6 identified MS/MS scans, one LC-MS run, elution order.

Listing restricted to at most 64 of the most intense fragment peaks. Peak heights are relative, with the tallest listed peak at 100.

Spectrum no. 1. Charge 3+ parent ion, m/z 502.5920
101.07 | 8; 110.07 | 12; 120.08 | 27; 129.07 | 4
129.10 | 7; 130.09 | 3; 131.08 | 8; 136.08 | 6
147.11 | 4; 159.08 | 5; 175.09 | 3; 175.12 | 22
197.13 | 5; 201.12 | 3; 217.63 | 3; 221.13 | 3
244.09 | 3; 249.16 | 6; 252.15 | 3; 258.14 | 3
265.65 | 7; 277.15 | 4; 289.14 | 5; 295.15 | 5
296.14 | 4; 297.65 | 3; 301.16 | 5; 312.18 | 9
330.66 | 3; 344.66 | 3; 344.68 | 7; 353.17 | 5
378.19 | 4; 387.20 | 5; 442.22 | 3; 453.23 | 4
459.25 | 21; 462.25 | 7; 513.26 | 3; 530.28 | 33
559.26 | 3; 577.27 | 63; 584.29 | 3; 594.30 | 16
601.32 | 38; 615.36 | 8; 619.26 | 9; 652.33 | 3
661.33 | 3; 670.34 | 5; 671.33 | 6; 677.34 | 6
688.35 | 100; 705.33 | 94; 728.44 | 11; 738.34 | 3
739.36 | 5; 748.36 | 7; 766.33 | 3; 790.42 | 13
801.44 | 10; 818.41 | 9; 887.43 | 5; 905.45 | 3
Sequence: GRTFDQISAAFHR, 99%
Precursor mass error: +0.4 ppm
Peak labels: y1 175.12, y2 312.18, y3 459.25, y4 530.28, y4++ 265.65, y5 601.32, y5++ 301.16, y6 688.35, y6++ 344.68, y7 801.44, b4 462.25, b5 577.27, b5++ 289.14, b6 705.33, b6++ 353.17, b7 818.41, b8 905.45, b8++ 453.23, y2-NH3 295.15, y3-NH3 442.22, y4-NH3 513.26, y5-NH3 584.29, y6-H2O 670.34, y6-NH3 671.33, b5-H2O 559.26, b6-NH3++ 344.66, b8-H2O 887.43, a6 677.34, a7 790.42, internal-SA-CO 131.08, internal-SA 159.08, internal-IS 201.12, internal-DQ 244.09, Q immonium 101.07, H immonium 110.07, F immonium 120.08
Another precursor seems to contribute: M(+15.99)REWFSETFQK, 3+, precursor 502.24. Ions: y1 147.11, b4 619.26, y5 652.33, y6 739.36, b5 766.33

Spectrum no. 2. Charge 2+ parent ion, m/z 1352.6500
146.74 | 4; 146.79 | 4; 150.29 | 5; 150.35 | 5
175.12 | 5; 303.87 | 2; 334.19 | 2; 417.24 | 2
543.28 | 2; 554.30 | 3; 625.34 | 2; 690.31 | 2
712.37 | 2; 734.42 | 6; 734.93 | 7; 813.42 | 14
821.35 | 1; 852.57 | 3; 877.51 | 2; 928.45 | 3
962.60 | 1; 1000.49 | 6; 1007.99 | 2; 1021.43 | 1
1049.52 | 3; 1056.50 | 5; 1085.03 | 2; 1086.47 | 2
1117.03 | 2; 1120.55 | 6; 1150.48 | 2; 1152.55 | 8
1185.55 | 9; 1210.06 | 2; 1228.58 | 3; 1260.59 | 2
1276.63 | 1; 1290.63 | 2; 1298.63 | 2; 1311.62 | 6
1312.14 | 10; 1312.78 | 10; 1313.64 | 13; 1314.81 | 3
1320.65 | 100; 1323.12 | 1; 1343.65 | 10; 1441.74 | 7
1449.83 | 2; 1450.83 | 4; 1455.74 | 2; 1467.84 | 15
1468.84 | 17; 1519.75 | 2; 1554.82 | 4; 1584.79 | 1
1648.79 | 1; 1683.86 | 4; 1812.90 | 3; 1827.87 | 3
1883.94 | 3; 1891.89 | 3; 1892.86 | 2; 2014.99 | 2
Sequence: AITDAAM(+15.99)MAEELKKEQDTSAHLER, 99%
Precursor mass error: +0.4 ppm
Peak labels: y1 175.12, y3 417.24, y4 554.30, y5 625.34, y6 712.37, y7 813.42, y8 928.45, y9 1056.50, y10 1185.55, y11 1313.64, y12 1441.74, y13 1554.82, y14 1683.86, y15 1812.90, y16 1883.94, y17 2014.99, y17++ 1007.99, y19++ 1117.03, y20++ 1152.55, y21++ 1210.06, y22++ 1260.59, b6 543.28, b7 690.31, b8 821.35, b10 1021.43, b11 1150.48, b14 1519.75, b15 1648.79, b17 1891.89, y19-CH4SO++ 1085.03, y20-CH4SO++ 1120.55, y22-CH4SO++ 1228.58, b11-CH4SO 1086.47, b14-CH4SO 1455.74, b15-CH4SO 1584.79, b17-CH4SO 1827.87, parent-CH4SO++ 1320.65, parent-H2O++ 1343.65

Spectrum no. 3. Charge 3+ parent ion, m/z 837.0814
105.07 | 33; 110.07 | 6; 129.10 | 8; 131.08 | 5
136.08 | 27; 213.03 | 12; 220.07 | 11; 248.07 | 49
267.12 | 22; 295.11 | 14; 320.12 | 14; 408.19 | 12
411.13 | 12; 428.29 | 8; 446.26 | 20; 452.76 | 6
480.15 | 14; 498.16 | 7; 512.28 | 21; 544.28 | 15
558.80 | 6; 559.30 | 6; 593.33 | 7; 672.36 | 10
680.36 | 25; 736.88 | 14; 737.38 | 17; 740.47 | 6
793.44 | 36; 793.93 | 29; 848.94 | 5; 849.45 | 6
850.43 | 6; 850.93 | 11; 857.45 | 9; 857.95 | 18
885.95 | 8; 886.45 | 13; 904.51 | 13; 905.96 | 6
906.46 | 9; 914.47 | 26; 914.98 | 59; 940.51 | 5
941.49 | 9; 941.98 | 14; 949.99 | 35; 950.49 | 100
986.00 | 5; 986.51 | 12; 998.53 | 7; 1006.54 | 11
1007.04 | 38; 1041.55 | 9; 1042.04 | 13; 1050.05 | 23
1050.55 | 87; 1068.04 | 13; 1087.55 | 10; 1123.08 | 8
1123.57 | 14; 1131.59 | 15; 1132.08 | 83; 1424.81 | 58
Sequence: SC(+57.02)YSLANQLELNPDFSRPNRK, 99%
Precursor mass error: +1.8 ppm
Peak labels: y7 904.51, y7++ 452.76, y9++ 558.80, y11++ 672.36, y12++ 736.88, y14++ 857.45, y15++ 914.47, y16++ 949.99, y17++ 1006.54, y18++ 1050.05, y19++ 1131.59, b2 248.07, b3 411.13, b4 498.16, y1-H2O 129.10, y14-NH3++ 848.94, y15-NH3++ 905.96, y16-NH3++ 941.49, y18-NH3++ 1041.55, y19-NH3++ 1123.08, b4-H2O 480.15, a2 220.07, Y immonium 136.08, y9++ M+1 559.30, y12++ M+1 737.38, y14-NH3++ M+1 849.45, y14++ M+1 857.95, y15-NH3++ M+1 906.46, y16-NH3++ M+1 941.98, y18-NH3++ M+1 1042.04, y19-NH3++ M+1 1123.57

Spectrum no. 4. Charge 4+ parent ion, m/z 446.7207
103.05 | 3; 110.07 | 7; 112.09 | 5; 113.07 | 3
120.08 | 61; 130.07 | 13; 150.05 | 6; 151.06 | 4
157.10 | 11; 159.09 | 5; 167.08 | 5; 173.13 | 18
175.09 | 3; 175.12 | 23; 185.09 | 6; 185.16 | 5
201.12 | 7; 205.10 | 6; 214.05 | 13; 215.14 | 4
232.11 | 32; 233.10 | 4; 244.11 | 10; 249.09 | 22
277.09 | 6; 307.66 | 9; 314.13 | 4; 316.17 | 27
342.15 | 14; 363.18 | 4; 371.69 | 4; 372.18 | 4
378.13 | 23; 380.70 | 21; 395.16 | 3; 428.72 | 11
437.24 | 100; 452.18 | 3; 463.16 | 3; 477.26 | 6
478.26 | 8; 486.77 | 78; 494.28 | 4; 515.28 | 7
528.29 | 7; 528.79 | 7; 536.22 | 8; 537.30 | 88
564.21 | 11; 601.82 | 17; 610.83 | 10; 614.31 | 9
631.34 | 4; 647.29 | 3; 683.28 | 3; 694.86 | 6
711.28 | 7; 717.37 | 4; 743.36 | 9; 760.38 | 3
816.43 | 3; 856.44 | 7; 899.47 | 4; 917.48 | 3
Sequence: TM(+15.99)EWFTVLEHYRR, 99%
Precursor mass error: +1.4 ppm
Peak labels: y1 175.12, y3 494.28, y4 631.34, y4++ 316.17, y5 760.38, y5++ 380.70, y6++ 437.24, y7++ 486.77, y8++ 537.30, y9++ 610.83, b2 249.09, b3 378.13, b4 564.21, b5 711.28, y3-NH3 477.26, y4-NH3 614.31, y4-NH3++ 307.66, y5-NH3 743.36, y5-H2O++ 371.69, y5-NH3++ 372.18, y6-NH3 856.44, y6-NH3++ 428.72, y7-NH3++ 478.26, y8-H2O++ 528.29, y8-NH3++ 528.79, y9-H2O++ 601.82, y10-H2O++ 694.86, b2-CH4SO 185.09, b3-CH4SO 314.13, a4 536.22, a5 683.28, internal-TV-CO 173.13, internal-TV 201.12, internal-M(+15.99)E 277.09, internal-M(+15.99)EW 463.16, H immonium 110.07, R-NH3 immonium 112.09, F immonium 120.08, W immonium 159.09

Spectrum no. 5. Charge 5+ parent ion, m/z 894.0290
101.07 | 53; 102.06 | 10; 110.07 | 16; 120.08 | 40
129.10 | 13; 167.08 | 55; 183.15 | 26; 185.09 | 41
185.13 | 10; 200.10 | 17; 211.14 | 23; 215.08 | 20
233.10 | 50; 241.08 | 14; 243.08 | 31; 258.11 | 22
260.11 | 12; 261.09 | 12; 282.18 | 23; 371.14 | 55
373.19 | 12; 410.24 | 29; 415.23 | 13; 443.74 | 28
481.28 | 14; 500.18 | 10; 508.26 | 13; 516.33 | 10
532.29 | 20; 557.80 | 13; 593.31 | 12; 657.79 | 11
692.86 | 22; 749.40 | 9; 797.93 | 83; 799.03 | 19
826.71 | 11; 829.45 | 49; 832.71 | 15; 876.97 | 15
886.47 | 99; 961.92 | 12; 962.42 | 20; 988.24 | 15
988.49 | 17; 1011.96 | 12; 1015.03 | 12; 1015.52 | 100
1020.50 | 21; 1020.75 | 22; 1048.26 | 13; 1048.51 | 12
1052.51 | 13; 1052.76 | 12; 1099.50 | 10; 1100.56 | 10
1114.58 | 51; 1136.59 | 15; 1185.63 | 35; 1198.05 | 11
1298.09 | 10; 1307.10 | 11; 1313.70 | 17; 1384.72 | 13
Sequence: EMQENDASM(+15.99)RDVVFNYLHATAFQGTPLAQAVEGPSENVRK, 90%
Precursor mass error: +0.4 ppm
Peak labels: y4 516.33, y7 829.45, y7++ 415.23, y8 886.47, y8++ 443.74, y9 1015.52, y9++ 508.26, y10 1114.58, y10++ 557.80, y11 1185.63, y11++ 593.31, y13 1384.72, y13++ 692.86, y14++ 749.40, y15++ 797.93, y15+++ 532.29, y17++ 876.97, y21++ 1100.56, b2 261.09, y1-H2O 129.10, b2-H2O 243.08, b3-H2O 371.14, b4-H2O 500.18, a1 102.06, a2 233.10, internal-PS-H2O 167.08, internal-PL-CO 183.15, internal-PS 185.09, internal-LA 185.13, internal-AQ 200.10, internal-PL 211.14, internal-QE 258.11, internal-MQ 260.11, internal-PLA 282.18, internal-PLAQ 410.24, internal-PLAQA 481.28, Q immonium 101.07, H immonium 110.07, F immonium 120.08

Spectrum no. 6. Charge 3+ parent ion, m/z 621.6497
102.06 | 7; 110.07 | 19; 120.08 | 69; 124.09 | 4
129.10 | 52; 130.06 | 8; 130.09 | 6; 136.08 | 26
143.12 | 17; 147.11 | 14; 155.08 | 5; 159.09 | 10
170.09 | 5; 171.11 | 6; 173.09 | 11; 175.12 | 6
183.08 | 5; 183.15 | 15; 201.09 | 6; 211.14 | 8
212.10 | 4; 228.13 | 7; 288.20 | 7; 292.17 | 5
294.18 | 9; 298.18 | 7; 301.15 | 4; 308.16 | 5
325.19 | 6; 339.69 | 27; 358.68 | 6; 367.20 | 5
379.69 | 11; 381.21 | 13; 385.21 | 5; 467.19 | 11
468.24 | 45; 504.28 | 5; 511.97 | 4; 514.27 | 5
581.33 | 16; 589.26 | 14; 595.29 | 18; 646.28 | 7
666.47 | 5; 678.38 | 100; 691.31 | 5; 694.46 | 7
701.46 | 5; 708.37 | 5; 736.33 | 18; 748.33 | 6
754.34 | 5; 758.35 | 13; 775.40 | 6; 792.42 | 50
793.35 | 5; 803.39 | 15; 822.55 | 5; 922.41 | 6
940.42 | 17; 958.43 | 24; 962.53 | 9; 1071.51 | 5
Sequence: EAYKDFFGINPISSFK, 99%
Precursor mass error: +1.2 ppm
Peak labels: y1 147.11, y2 294.18, y3 381.21, y4 468.24, y5 581.33, y6 678.38, y6++ 339.69, y7 792.42, y9 962.53, b2 201.09, b6 754.34, b8 958.43, b9 1071.51, y1-H2O 129.10, y1-NH3 130.09, y7-NH3 775.40, b2-H2O 183.08, b5-H2O 589.26, b6-H2O 736.33, b8-H2O 940.42, a1 102.06, a2 173.09, internal-GI-CO 143.12, internal-GI 171.11, internal-PI-CO 183.15, internal-PI 211.14, internal-NP 212.10, internal-IN 228.13, internal-YK 292.17, internal-PIS 298.18, internal-INP 325.19, internal-PISS 385.21, internal-DFFG 467.19, F immonium 120.08, Y immonium 136.08

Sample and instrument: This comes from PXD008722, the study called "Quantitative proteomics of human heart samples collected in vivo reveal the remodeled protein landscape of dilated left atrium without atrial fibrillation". Species sampled: Homo sapiens. Sample conditions: material: right atrium biopsy; clinical group: mitral valve regurgitation; fraction: 5. Protease: trypsin. Fragment spectra were generated by HCD and measured on Q Exactive.